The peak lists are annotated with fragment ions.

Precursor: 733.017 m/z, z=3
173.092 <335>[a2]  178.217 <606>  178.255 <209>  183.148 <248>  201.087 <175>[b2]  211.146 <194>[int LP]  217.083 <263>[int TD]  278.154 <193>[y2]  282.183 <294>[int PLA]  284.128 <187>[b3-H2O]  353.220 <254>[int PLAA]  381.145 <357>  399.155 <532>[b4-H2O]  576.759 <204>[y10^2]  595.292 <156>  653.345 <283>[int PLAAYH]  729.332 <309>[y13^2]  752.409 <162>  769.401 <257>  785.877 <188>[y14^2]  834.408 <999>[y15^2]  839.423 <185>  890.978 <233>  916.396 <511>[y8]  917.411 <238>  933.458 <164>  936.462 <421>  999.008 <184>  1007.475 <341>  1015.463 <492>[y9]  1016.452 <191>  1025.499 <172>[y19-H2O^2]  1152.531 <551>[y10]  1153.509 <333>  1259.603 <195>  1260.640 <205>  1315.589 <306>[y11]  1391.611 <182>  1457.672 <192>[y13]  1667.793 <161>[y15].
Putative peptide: EATDLPLAAYHVSGEYAMMK - 90%
Mods: none; Elemental formula: C97H149N23O31S2; Matched intensity: 58%; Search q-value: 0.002; Source protein: Uncharacterized protein (I4F81_000068, A0ACC3BIW6); Residues: 354-373; Neutral mass: 2196.029 Da

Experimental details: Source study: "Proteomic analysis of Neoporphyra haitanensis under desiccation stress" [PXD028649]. The specimen is from Pyropia haitanensis. Recorded for this sample: material: thalli; treatment: hydrated (control). The digest was prepared with trypsin. Spectra were recorded on Orbitrap Fusion Lumos using HCD fragmentation.